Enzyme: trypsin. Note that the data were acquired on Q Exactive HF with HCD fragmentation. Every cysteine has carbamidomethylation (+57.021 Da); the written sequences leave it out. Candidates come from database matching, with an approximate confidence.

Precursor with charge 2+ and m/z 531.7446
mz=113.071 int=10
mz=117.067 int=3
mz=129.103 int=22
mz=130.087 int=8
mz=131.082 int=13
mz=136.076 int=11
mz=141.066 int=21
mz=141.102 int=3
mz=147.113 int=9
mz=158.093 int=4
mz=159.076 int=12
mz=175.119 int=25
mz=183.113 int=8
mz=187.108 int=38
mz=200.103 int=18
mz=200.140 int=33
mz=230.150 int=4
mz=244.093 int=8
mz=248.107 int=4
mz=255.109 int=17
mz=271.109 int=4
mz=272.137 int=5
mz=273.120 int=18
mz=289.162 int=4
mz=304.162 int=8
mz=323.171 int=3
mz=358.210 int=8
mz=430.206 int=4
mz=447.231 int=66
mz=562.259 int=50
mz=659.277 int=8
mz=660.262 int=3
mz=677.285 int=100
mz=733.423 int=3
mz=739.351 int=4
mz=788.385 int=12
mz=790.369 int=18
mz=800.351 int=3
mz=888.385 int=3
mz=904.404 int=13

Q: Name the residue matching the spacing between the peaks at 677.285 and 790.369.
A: For a gap of 113.084, the match is leucine or isoleucine (L/I), with residue mass 113.084.

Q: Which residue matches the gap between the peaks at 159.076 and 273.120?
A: The step is 114.044; asparagine (N) has residue mass 114.043 and matches it.

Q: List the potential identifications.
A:
1. GTNIDDGTNR	99%

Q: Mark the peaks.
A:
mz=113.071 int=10 [unknown]
mz=117.067 int=3 [unknown]
mz=129.103 int=22 [unknown]
mz=130.087 int=8 [unknown]
mz=131.082 int=13 [a2]
mz=136.076 int=11 [unknown]
mz=141.066 int=21 [b2-H2O]
mz=141.102 int=3 [unknown]
mz=147.113 int=9 [unknown]
mz=158.093 int=4 [y1-NH3]
mz=159.076 int=12 [b2]
mz=175.119 int=25 [y1]
mz=183.113 int=8 [unknown]
mz=187.108 int=38 [unknown]
mz=200.103 int=18 [unknown]
mz=200.140 int=33 [unknown]
mz=230.150 int=4 [unknown]
mz=244.093 int=8 [unknown]
mz=248.107 int=4 [unknown]
mz=255.109 int=17 [b3-H2O]
mz=271.109 int=4 [unknown]
mz=272.137 int=5 [y2-NH3]
mz=273.120 int=18 [b3]
mz=289.162 int=4 [y2]
mz=304.162 int=8 [unknown]
mz=323.171 int=3 [unknown]
mz=358.210 int=8 [unknown]
mz=430.206 int=4 [y4-NH3]
mz=447.231 int=66 [y4]
mz=562.259 int=50 [y5]
mz=659.277 int=8 [y6-H2O]
mz=660.262 int=3 [y6-NH3]
mz=677.285 int=100 [y6]
mz=733.423 int=3 [unknown]
mz=739.351 int=4 [unknown]
mz=788.385 int=12 [unknown]
mz=790.369 int=18 [y7]
mz=800.351 int=3 [unknown]
mz=888.385 int=3 [unknown]
mz=904.404 int=13 [y8]

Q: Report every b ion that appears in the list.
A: b2 and b3.

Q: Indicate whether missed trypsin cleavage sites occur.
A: It has none.

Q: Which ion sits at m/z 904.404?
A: m/z 904.404, ion y8, the last 8 residues (NIDDGTNR), charge 1+.

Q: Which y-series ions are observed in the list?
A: y1, y2, y4, y5, y6, y7 and y8.